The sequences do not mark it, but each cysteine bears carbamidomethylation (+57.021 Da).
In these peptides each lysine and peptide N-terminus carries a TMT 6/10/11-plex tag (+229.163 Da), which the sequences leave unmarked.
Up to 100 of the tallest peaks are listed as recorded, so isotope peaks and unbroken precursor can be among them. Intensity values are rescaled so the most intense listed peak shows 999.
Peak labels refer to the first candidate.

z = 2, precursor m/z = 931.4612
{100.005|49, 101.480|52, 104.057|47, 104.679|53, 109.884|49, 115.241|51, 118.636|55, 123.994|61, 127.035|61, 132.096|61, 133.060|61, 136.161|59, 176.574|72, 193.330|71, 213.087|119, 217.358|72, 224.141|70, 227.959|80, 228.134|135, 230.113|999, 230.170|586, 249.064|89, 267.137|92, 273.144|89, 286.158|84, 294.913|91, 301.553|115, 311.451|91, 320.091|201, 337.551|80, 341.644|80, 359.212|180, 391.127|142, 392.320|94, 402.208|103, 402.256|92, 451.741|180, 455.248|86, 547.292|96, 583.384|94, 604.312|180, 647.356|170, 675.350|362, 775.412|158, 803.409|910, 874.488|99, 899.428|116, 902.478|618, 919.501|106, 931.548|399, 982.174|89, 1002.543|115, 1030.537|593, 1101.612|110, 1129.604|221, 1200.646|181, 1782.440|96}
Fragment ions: y1+ +N (133.060) | y2+ +P (230.113) | b1+ +E (359.212) | b3+ +ST (547.292) | b4+ +G (604.312) | b5+ +A (675.350) | b6+ +Q (803.409) | b7+ +V (902.478) | b8+ +Q (1030.537) | b9+ +V (1129.604) | b10+ +A (1200.646) | y2-NH3+ (213.087) | a5+ (647.356) | a6+ (775.412) | a7+ (874.488) | a8+ (1002.543) | a9+ (1101.612) | int. QV (228.134) | int. GDM(ox) (320.091) | int. AGDM(ox) (391.127) | whole tag (230.170)
Putative peptide: ESTGAQVQVAGDM(ox)LPN
Estimated confidence: 99%
Close rivals: none
Chemical formula: C74[13C]4H129N20[15N]O29S
Cleavages seen: 11 of 15
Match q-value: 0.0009
Observed mass: 1860.908 Da
Specificity: one end was not made by the enzyme
Order not fixed by the main ion series: S2-T3, G11-L14

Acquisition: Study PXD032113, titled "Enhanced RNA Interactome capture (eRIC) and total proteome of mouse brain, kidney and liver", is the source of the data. The sample was sourced from Mus musculus. Sample details: strain: C57BL/6J; genotype: wild type. Protease used: trypsin. The data come from Orbitrap Fusion Lumos.